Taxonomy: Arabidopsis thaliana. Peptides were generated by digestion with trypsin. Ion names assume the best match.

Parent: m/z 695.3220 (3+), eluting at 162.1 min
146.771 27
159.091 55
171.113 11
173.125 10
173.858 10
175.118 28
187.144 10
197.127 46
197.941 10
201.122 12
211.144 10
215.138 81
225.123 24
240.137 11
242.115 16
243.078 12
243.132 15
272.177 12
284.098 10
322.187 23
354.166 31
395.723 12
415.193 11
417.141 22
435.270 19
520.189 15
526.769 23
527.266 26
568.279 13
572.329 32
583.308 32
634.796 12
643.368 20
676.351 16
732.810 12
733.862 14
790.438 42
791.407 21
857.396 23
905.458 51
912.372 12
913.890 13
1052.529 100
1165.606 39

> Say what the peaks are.
  1052.529 y8
  215.138 a2
  159.091 imm W
  905.458 y7
  790.438 y6
  1165.606 y9
  572.329 y4
  583.308 y9^2+
  354.166 b3-H2O
  175.118 y1
  527.266 y8^2+ M+1
  225.123 b2-H2O
  322.187 y2
  526.769 y8^2+
  417.141 internal DDW
  643.368 y5
  435.270 y3
  676.351 y10^2+
  243.132 b2
  733.862 y11^2+
  395.723 y6^2+

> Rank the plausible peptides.
ELEMDDWLFDFAHLFR (prob. 0.99)

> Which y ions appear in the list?
y1, y2, y3, y4, y5, y6, y7, y8, y9, y10 and y11.